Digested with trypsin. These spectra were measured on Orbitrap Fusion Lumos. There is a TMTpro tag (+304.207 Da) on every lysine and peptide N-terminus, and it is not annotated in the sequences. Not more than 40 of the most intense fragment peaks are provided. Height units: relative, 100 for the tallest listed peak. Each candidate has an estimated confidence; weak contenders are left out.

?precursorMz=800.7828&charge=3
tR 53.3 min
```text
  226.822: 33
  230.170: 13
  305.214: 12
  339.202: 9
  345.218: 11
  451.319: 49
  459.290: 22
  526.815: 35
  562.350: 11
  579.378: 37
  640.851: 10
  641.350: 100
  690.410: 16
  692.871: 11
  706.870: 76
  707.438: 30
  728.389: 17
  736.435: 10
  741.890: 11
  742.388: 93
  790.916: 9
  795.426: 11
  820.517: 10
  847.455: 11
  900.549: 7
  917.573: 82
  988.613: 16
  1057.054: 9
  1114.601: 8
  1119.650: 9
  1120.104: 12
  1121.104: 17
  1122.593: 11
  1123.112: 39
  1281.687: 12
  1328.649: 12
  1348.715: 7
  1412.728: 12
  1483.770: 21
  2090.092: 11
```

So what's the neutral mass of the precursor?
2399.327 Da, found by subtracting 1.00728 from the m/z and multiplying the difference by 3.

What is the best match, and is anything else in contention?
  EKADNDMAPLQQK [almost certain]

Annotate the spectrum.
305.21 cleaved tag | 339.20 int. PLQ | 451.32 y1 | 459.29 y5^2+ | 526.82 b4^2+ | 562.35 y2-17 | 579.38 y2 | 641.35 b6^2+ | 690.41 y3-17 | 706.87 b7^2+ | 707.44 y3 | 742.39 b8^2+ | 790.92 b9^2+ | 820.52 y4 | 847.46 b10^2+ | 900.55 y5-17 | 917.57 y5 | 988.61 y6 | 1119.65 y7 | 1281.69 b6 | 1348.72 y9 | 1412.73 b7 | 1483.77 b8